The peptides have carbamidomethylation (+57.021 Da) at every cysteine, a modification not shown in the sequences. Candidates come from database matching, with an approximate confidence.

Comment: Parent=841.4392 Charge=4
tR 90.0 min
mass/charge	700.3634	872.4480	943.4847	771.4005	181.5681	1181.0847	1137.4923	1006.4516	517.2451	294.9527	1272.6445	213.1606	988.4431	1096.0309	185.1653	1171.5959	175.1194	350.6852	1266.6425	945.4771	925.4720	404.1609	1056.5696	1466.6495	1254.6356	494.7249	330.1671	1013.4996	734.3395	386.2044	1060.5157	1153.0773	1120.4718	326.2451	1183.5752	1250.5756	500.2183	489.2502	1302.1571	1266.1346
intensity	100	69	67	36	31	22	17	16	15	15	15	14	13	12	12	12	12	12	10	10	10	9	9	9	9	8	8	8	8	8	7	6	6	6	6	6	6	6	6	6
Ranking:
  VLIYGAGSAGLGIADQIVNHMVTHGVDK(ac)EEAR 0.90
Mods: acetylation on K28 | Molecular formula: C146H236N42O47S | Monoisotopic mass: 3361.7089 Da | Error: +5.6 ppm | Explained intensity: 16% | Bond coverage: 8 of 31 | From protein: NAD-dependent malic enzyme, mitochondrial (MAE1, P36013) | Protein positions: 382-413 | Taxon: Saccharomyces cerevisiae | Residues the ladder does not order: V1-L2, Y4-A9, G10-L11, G12-I13, D15-V22, T23-A31
Marked peaks: 175.12 = y1, 185.17 = a2, 213.16 = b2, 326.25 = b3, 1060.52 = y18++, 1096.03 = y19++, 1181.08 = y21++, 1183.58 = y10, 1266.13 = y23++, 1266.64 = y23++ iso1

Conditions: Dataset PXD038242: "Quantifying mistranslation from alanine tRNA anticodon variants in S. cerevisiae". The sample material stems from Saccharomyces cerevisiae. Recorded for this sample: material: cells; medium: medium lacking leucine and uracil. Proteins were cut into peptides with trypsin. MS instrument: Orbitrap Eclipse | fragmentation: HCD.